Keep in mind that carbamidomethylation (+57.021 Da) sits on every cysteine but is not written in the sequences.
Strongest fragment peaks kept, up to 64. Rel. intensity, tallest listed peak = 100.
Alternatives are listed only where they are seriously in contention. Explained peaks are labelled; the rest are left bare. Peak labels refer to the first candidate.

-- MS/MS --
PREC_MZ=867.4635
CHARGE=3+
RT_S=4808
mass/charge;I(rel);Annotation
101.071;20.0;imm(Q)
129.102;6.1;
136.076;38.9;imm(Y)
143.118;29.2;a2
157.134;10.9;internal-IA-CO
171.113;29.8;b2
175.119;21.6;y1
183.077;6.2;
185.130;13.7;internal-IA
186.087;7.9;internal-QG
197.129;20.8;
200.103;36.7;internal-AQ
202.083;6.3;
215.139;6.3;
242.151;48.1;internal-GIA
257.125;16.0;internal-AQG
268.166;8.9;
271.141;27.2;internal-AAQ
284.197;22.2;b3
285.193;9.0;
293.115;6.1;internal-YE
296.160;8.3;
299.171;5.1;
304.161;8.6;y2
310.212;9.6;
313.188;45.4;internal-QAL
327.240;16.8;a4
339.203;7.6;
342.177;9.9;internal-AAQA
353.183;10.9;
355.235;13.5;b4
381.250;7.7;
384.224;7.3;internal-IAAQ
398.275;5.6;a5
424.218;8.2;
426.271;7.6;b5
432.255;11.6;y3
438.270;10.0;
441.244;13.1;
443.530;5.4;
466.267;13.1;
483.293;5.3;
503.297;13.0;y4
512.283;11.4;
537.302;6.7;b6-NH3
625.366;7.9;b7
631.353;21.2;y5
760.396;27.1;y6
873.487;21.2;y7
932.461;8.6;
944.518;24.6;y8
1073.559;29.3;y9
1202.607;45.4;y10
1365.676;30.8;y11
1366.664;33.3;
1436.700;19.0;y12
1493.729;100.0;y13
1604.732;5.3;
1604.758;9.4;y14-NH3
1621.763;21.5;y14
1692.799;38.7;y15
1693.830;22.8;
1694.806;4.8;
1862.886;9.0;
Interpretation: IGIAAQALGIAQGAYEEALEQAKER
Confidence in the match: 0.99
Other possibilities: nothing close
Mods: none; Matched intensity: 77%; Bond coverage: 20 of 24; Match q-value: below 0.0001; Protein match: Cyclohex-1-ene-1-carbonyl-CoA dehydrogenase (FUT82_13575, A0A0B7GZ80); Position in protein: 244-268; Stretches of unproven order: I1-G2, Q6-A7, L8-I10

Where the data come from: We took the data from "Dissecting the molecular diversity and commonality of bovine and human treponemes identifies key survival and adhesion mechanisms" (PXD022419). Experimental condition: material: cell pellet. Digestion protease: trypsin. The spectra were recorded on Q Exactive.